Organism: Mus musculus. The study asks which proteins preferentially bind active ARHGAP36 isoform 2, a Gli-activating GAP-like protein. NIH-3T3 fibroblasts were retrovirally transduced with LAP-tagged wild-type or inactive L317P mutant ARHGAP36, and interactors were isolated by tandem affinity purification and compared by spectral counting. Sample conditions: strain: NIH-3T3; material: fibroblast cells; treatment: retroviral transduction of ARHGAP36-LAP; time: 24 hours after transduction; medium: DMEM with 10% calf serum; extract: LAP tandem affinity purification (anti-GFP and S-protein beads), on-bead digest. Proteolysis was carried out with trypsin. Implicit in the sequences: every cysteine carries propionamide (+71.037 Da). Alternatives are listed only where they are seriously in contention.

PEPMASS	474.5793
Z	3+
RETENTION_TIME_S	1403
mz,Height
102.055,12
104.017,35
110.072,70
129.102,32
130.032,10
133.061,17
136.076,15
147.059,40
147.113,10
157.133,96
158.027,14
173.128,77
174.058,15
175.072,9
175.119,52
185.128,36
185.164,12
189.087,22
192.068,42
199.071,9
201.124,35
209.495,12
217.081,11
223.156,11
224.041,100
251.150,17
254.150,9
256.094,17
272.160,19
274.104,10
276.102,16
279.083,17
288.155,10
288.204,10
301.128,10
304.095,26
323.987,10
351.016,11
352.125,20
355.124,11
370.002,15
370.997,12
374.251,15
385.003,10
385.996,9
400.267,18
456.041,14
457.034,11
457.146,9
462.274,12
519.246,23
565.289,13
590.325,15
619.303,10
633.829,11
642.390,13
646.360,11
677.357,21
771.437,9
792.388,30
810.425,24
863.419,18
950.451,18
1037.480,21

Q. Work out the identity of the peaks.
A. 175.119 = y1, 374.251 = y3, 590.325 = y5, 677.357 = y6, 792.388 = y7, 863.419 = y8, 950.451 = y9, 1037.480 = y10, 519.246 = y10^2, 619.303 = y12^2, 185.128 = b2, 272.160 = b3, 254.150 = b3-H2O, 157.133 = a2, 288.155 = internal SLS

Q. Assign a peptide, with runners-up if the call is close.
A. ALSLSSADSTDAKR (prob. 99%)
Probable second peptide in the scan: SEGSEYEEIPKR/3 at m/z 475.23, with 217.081 = b2, 274.104 = b3, 400.267 = y3, 642.390 = y5, 771.437 = y6